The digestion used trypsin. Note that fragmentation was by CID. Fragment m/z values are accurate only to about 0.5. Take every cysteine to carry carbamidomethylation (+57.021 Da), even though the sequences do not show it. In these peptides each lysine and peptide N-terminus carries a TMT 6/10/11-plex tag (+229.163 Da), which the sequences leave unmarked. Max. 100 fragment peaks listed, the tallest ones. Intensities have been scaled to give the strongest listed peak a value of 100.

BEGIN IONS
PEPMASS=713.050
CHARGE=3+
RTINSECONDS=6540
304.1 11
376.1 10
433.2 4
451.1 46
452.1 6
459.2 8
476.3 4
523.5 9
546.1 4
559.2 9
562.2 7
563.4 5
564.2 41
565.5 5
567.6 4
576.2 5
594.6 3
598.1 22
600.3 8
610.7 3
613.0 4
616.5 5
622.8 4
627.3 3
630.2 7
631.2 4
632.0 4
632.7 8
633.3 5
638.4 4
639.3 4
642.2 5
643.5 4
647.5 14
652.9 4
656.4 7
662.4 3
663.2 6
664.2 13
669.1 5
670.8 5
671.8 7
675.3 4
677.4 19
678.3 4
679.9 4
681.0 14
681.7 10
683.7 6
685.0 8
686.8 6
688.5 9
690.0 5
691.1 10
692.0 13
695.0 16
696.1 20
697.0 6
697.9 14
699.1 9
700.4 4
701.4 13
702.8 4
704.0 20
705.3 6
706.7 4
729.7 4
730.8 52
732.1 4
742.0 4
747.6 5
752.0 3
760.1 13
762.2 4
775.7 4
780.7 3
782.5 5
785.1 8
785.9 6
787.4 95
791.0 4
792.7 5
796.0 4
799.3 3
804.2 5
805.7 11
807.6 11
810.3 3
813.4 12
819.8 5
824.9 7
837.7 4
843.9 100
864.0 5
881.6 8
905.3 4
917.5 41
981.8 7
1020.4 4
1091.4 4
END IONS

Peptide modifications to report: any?
No.

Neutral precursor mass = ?
The m/z less the proton mass (1.00728), all multiplied by 3, is 2136.128 Da.

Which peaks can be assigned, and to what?
304.1 [y_2], 451.1 [y_3], 564.2 [y_4], 677.4 [y_5], 1020.4 [y_8], 1091.4 [y_9], 610.7 [y_10^2], 562.2 [b_3], 459.2 [b_6^2], 559.2 [b_8^2], 681.7 [b_10^2], 730.8 [b_11^2], 787.4 [b_12^2], 843.9 [b_13^2], 433.2 [y_3-18], 917.5 [b_6 or b_14^2], 452.1 [y_3 M+1], 678.3 [y_5 M+1]

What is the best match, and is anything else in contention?
NFAEIIEADEVLLFER (0.99)

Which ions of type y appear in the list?
y2, y3, y4, y5, y8, y9 and y10.

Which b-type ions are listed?
b3, b6, b8, b10, b11, b12 and b13.

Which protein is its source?
Ras-related GTP-binding protein B (Rragb, Q6NTA4), residues 254 to 269.